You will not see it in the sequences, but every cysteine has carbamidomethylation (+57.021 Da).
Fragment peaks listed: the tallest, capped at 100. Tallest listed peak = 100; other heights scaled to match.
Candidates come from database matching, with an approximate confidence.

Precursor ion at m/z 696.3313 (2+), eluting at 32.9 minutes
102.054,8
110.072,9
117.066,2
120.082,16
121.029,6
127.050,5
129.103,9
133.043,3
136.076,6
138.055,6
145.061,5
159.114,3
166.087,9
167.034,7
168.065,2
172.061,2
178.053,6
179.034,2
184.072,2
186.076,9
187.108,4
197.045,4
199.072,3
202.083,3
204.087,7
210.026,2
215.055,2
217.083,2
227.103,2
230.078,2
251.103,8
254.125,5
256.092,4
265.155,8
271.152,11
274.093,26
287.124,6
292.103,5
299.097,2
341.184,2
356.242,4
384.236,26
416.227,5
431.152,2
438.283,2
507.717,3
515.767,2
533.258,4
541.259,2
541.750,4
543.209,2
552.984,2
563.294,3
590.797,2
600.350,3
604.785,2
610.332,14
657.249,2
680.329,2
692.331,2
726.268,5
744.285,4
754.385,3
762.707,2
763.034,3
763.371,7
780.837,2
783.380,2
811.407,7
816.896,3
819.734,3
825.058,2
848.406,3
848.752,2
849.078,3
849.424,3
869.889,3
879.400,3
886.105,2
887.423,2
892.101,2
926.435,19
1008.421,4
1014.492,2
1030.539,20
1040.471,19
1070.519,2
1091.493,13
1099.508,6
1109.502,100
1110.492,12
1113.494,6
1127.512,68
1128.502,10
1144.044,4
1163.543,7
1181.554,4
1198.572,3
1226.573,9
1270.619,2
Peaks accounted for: {"166.087": "y1 +F", "265.155": "y2 +V", "1008.421": "y10", "271.152": "b2 +NR", "384.236": "b3 +I", "610.332": "b5 +PE", "754.385": "b7 +SG", "811.407": "b8 +G", "926.435": "b9 +D", "1040.471": "b10 +N", "1127.512": "b11 +S", "1226.573": "b12 +V", "254.125": "b2-NH3", "1109.502": "b11-H2O", "1110.492": "b11-NH3", "604.785": "b12-H2O 2+", "356.242": "a3", "1099.508": "a11", "117.066": "SG-CO internal", "127.050": "SG-H2O internal", "145.061": "SG internal", "159.114": "SV-CO internal", "184.072": "NS-H2O internal", "187.108": "SV internal", "199.072": "ES-H2O internal", "202.083": "NS internal", "217.083": "ES internal", "227.103": "PE internal", "230.078": "DN internal", "543.209": "PESGGD internal", "102.054": "imm E", "120.082": "imm F"}
Match: NRIPESGGDNSVF (confidence 99%)
Modified residues: none; Molecular formula: C58H90N18O22; Calculated mass: 1390.6477 Da; Mass error: +0.2 ppm; Share of listed intensity explained: 56%; Bond coverage: 9 of 12; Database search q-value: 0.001; From protein: Thrombospondin-1 (THBS1, P07996); Residues: 19-31; Taxon: Homo sapiens; Residues the ladder does not order: N1-R2, P4-E5, S6-G7

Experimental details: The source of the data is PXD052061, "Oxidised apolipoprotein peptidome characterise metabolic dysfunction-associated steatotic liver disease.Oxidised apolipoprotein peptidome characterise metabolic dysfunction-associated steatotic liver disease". The sample under study is from Homo sapiens. Serum from patients with biopsy-confirmed metabolic dysfunction-associated steatotic liver disease (MASLD) and matched healthy controls was profiled by untargeted low molecular weight proteomics and peptidomics. The goal was to find circulating peptides, especially oxidised apolipoprotein fragments, that distinguish MASLD from controls and relate to disease stage and metabolic features. Experimental condition: material: serum. The workflow contained no protease digestion step. Spectra from Q Exactive.